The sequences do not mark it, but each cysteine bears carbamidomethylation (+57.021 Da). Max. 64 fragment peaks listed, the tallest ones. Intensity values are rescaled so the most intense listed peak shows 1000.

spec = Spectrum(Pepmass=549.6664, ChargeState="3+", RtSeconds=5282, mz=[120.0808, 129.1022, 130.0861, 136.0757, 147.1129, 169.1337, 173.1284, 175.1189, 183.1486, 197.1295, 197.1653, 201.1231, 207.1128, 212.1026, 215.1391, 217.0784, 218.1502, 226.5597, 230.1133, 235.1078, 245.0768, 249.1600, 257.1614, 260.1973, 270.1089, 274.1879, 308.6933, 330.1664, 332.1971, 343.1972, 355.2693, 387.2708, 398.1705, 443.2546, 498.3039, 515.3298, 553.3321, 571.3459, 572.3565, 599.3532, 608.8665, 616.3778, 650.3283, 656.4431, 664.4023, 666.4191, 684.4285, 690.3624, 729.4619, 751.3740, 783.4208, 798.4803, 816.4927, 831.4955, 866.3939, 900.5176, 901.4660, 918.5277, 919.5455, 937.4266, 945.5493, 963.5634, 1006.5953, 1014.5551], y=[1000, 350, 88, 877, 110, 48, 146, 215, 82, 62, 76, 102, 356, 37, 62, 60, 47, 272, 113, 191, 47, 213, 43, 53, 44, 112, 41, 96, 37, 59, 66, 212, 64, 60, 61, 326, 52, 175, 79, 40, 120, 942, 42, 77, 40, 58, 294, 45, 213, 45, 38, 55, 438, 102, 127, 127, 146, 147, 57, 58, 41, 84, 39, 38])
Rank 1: KIISELFSITQIVR 0.99
Mods: none
Chemical formula: C76H131N19O21
Monoisotopic mass: 1645.9767 Da
Precursor error: +0.4 ppm
Cleavages seen: 10 of 13
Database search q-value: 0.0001
Organism: Fervidobacterium pennivorans
Explained peaks: y1 (175.1189), y2 (274.1879), y3 (387.2708), y4 (515.3298), y5 (616.3778), y5^2 (308.6933), y6 (729.4619), y7 (816.4927), y8 (963.5634), b3 (355.2693), b5 (571.3459), b6 (684.4285), b7 (831.4955), b8 (918.5277), y2-17 (257.1614), y4-17 (498.3039), y5-17 (599.3532), y7-18 (798.4803), y8-18 (945.5493), b3-18^2 (169.1337), b5-18 (553.3321), b6-18 (666.4191), b8-18 (900.5176), IS-28 internal (173.1284), IT-18 internal (197.1295), IS internal (201.1231), FS-28 internal (207.1128), TQ-18 internal (212.1026), IT internal (215.1391), TQ internal (230.1133), FS internal (235.1078), ISE internal (330.1664), ITQ internal (343.1972), imm. F (120.0808)

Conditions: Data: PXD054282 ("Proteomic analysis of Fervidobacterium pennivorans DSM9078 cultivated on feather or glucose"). Species of origin: Fervidobacterium pennivorans DSM 9078. Sample conditions: strain: DSM 9078; genome: CP003260. Digested with trypsin. Acquired on Orbitrap Exploris 480.